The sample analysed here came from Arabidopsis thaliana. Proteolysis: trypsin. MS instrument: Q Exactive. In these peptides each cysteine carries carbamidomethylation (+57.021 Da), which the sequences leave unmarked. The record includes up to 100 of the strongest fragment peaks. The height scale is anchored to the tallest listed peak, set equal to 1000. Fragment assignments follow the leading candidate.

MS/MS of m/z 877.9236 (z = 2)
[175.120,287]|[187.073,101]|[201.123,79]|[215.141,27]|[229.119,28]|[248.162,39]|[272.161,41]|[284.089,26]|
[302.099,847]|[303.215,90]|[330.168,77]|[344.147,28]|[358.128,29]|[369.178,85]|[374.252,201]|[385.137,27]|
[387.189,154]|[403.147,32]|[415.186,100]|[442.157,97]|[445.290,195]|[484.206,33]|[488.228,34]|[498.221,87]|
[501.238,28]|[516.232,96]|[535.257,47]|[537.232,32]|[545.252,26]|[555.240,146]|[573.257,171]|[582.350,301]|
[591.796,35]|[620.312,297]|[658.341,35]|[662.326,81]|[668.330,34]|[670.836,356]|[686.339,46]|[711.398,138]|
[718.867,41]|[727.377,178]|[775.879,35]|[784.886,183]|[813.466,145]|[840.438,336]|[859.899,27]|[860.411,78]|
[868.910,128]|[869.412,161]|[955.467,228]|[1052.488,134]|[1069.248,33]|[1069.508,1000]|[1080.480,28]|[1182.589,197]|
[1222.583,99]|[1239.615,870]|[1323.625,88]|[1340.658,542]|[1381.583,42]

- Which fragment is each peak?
  175.120	y_1
303.215	y_2
374.252	y_3
445.290	y_4
582.350	y_5
711.398	y_6
840.438	y_7
955.467	y_8
1069.508	y_9
535.257	y_9^2
1182.589	y_10
591.796	y_10^2
1239.615	y_11
620.312	y_11^2
1340.658	y_12
670.836	y_12^2
727.377	y_13^2
784.886	y_14^2
187.073	b_2
302.099	b_3
415.186	b_4
516.232	b_5
573.257	b_6
686.339	b_7
1381.583	b_13
1052.488	y_9-17
1222.583	y_11-17
1323.625	y_12-17
662.326	y_12-17^2
718.867	y_13-17^2
775.879	y_14-18^2
284.089	b_3-18
498.221	b_5-18
555.240	b_6-18
668.330	b_7-18
387.189	a_4
658.341	a_7
868.910	precursor-18^2
869.412	precursor-17^2
201.123	internal DL-28
215.141	internal LT
229.119	internal DL
272.161	internal LTG
330.168	internal DLT
344.147	internal DDL

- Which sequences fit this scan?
  ADDLTGINDEEHAAKR [99%]

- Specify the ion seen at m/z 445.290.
  The peak at m/z 445.290 comes from y_4, that is, the last 4 residues (AAKR), charge 1+.

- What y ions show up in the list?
  y1, y2, y3, y4, y5, y6, y7, y8, y9, y10, y11, y12, y13 and y14.